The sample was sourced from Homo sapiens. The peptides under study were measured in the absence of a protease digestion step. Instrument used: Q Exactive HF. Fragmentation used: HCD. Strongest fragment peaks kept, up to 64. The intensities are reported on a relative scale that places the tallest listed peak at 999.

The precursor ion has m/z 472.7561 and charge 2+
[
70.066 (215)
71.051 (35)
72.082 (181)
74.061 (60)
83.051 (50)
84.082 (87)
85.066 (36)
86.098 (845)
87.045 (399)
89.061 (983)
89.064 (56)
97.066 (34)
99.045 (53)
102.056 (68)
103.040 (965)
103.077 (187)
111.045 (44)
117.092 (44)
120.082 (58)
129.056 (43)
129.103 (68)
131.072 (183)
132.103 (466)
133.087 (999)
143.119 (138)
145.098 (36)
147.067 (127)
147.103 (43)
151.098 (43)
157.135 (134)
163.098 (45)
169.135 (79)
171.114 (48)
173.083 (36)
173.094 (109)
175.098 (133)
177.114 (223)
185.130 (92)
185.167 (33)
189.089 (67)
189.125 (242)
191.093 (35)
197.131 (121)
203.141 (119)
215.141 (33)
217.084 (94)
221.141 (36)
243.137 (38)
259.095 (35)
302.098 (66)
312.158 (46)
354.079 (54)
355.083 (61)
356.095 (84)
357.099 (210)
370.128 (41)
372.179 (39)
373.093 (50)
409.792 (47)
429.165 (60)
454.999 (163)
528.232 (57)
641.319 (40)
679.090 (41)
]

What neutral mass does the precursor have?
943.498 Da [(m/z − 1.00728) × 2].

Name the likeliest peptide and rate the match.
1. SEDPVLTAL (0.99)

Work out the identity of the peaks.
70.066: imm P
72.082: imm V
74.061: imm T
86.098: imm L/I
102.056: imm E
132.103: y1
185.130: y2-18
189.089: a2
203.141: y2
217.084: b2
312.158: internal DPV
429.165: b4
528.232: b5
641.319: b6

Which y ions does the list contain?
y1 and y2.

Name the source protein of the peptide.
Short transient receptor potential channel 3 (TRPC3, Q13507), residues 304 to 312 (other genes whose proteins hold it: 1).